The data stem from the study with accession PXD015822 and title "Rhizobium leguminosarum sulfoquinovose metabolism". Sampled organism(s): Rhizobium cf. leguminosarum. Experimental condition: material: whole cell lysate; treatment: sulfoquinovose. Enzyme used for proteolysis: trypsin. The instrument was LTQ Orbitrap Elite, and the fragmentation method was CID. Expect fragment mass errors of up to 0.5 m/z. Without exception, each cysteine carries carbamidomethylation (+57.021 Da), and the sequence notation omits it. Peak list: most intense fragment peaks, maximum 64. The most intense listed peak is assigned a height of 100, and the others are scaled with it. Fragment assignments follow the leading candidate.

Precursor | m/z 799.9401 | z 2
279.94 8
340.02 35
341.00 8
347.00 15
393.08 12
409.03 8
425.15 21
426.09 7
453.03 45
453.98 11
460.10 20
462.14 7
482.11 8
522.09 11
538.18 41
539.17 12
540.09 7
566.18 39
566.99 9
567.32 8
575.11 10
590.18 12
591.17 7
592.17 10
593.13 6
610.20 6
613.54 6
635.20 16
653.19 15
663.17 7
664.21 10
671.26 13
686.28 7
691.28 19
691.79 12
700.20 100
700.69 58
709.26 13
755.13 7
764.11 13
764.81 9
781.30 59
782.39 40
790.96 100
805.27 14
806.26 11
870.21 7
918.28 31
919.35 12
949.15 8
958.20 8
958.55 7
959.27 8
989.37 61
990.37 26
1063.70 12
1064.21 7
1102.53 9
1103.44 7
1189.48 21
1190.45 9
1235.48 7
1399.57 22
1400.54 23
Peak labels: 279.94 b3-NH3+ | 347.00 y3+ | 393.08 b4-NH3+ | 590.18 y5+ | 592.17 b6-H2O+ | 610.20 b6+ | 663.17 b7-H2O+ | 664.21 b7-NH3+ | 691.28 y6+ | 700.20 y13++ | 790.96 p-H2O++ | 805.27 y7+ | 918.28 y8+ | 919.35 y8+ iso1 | 989.37 y9+ | 990.37 y9+ iso1 | 1102.53 y10+ | 1103.44 y10+ iso1 | 1189.48 y11+ | 1190.45 y11+ iso1 | 1235.48 b12-NH3+ | 1399.57 y13+ | 1400.54 y13+ iso1
Top candidate: QAPISIALNTNEVTK
Assignment confidence: 99%
Formula: C69H119N19O24
Monoisotopic mass: 1597.8675 Da
Precursor error: -1.2 ppm
Matched intensity: 45%
Bond coverage: 9 of 14
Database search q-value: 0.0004
Observed mass: 1597.866 Da